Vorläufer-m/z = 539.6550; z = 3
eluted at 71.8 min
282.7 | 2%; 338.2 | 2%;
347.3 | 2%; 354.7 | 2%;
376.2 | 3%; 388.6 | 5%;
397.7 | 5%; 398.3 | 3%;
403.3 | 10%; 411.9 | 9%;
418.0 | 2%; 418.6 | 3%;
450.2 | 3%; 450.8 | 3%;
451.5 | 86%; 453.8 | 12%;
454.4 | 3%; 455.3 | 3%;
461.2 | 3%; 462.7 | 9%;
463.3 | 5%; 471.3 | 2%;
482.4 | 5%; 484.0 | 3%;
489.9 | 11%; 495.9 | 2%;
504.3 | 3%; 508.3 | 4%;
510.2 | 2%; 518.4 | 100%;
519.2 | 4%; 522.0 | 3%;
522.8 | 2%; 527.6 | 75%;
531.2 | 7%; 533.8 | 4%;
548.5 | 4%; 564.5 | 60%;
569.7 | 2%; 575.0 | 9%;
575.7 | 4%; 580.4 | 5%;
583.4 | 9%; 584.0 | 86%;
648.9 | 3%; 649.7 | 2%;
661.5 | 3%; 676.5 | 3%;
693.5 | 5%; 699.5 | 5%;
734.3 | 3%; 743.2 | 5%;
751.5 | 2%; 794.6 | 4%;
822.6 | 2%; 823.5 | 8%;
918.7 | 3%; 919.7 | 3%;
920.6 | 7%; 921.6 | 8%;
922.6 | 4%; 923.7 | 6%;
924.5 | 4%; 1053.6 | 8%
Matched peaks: y1 = 451.5 | y2 = 564.5 | y3 = 693.5 | y4 = 794.6 | y5²⁺ = 471.3 | y6²⁺ = 522.0 | b1 = 376.2 | b2 = 504.3 | b5 = 823.5 | b7 = 1053.6 | b7²⁺ = 527.6 | b8²⁺ = 584.0 | b5-H2O²⁺ = 403.3 | b6-H2O²⁺ = 453.8 | b7-H2O²⁺ = 518.4 | b8-H2O²⁺ = 575.0 | b6²⁺ or y5-H2O²⁺ = 462.7
Call: (+304.21)-AQATFTEIK(+304.21) (confident)
Modifications: a TMTpro tag on the N-terminus and a TMTpro tag on K9 | Calculated monoisotopic mass: 1615.9431 Da | Explained intensity: 72% | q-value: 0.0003 | Species: Mus musculus | Neutral mass: 1615.943 Da

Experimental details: Derived from Mus musculus. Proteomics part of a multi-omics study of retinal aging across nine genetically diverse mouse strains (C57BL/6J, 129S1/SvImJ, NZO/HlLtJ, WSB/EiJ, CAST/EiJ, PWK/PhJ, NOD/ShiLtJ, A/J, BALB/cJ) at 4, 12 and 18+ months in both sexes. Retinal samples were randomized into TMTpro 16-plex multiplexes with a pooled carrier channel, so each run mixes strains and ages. Sample conditions: material: retina; mixed conditions: nine mouse strains at 4, 12 and 18 months, both sexes, plus pooled carrier channel. Digestion of the proteins employed trypsin. Instrument: Orbitrap Eclipse, CID. Low-resolution MS/MS; allow 0.5 m/z on fragment masses.